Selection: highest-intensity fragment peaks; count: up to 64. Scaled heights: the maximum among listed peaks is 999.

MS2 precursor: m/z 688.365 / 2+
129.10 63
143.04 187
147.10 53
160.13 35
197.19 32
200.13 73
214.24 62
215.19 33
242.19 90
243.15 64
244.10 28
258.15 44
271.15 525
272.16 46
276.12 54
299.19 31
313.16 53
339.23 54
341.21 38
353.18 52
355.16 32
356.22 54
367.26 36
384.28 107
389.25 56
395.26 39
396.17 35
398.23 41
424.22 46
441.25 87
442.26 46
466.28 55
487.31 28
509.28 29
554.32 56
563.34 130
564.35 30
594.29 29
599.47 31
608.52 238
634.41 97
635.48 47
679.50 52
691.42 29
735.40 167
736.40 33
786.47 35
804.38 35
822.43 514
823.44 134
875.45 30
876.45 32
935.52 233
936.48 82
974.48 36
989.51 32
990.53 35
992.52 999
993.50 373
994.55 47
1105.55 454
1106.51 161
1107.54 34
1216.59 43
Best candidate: AAQLGLSTAC[+71.0371]IEK (0.90)
Modified residues: propionamide on C10
Matched intensity: 80%
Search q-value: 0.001
Order not shown by the fragments: none
Explained peaks: y1-H2O (129.10), b2 (143.04), y1 (147.10), y2-H2O (258.15), b3 (271.15), y2 (276.12), a4 (356.22), b4-NH3 (367.26), b4 (384.28), y3 (389.25), b5-NH3 (424.22), b5 (441.25), b6 (554.32), y4 (563.34), y4 M+1 (564.35), y11-H2O++ (608.52), y5 (634.41), y5 M+1 (635.48), parent-H2O++ (679.50), y6 (735.40), y6 M+1 (736.40), y7-H2O (804.38), y7 (822.43), y7 M+1 (823.44), y8 (935.52), y8 M+1 (936.48), y9-H2O (974.48), y9 (992.52), y9 M+1 (993.50), y10 (1105.55), y10 M+1 (1106.51), y11-NH3 (1216.59)

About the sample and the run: Proteins were subjected to digestion with trypsin. Precursors were fragmented using HCD; instrument: Orbitrap Fusion. Fragment m/z values are accurate only to about 0.5.